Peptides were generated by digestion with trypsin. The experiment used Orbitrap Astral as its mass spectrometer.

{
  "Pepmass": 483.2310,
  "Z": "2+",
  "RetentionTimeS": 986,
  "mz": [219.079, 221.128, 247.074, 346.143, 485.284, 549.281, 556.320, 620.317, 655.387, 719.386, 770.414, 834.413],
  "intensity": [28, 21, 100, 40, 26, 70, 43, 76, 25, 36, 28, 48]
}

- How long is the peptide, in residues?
  9 residues long.

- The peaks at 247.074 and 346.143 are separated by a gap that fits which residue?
  Gap of 99.069 observed, consistent with residue mass 99.068 for valine (V).

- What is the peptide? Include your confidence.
  MDVAAM[Oxidation]VGR
Assignment confidence: confident

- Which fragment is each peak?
  549.281: y5, 620.317: y6 +A, 719.386: y7 +V, 834.413: y8 +D, 247.074: b2 +MD, 346.143: b3 +V, 485.284: y5-CH4SO, 556.320: y6-CH4SO, 655.387: y7-CH4SO, 770.414: y8-CH4SO, 219.079: a2

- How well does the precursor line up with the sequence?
  The m/z should be 483.2308 in theory, so the error is +0.4 ppm.

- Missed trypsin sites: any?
  None.